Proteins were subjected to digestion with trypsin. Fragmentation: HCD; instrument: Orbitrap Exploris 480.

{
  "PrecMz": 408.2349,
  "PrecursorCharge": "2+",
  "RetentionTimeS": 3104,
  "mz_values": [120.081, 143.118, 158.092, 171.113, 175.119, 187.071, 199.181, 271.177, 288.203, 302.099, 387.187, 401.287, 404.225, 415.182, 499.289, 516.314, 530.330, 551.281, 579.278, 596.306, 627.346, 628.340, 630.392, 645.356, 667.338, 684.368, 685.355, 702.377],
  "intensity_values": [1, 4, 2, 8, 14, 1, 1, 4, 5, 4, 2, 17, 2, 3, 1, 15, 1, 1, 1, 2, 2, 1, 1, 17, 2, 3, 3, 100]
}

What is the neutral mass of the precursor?
814.455 Da, from (m/z − 1.00728) × 2.

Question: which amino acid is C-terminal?
Arginine (R).

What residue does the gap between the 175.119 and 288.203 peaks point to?
Subtraction gives 113.084, which matches the residue mass of leucine or isoleucine (L/I) (113.084).

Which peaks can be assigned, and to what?
mz,ion
143.118,a2
158.092,y1-NH3
171.113,b2
175.119,y1
187.071,internal GE
271.177,y2-NH3
288.203,y2
302.099,internal GED
387.187,a4
401.287,y3
415.182,b4
499.289,y4-NH3
516.314,y4
627.346,y5-H2O
645.356,y5
684.368,y6-H2O
685.355,y6-NH3
702.377,y6

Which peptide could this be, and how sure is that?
{"IGEDILR": 0.99}

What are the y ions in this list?
y1, y2, y3, y4, y5 and y6.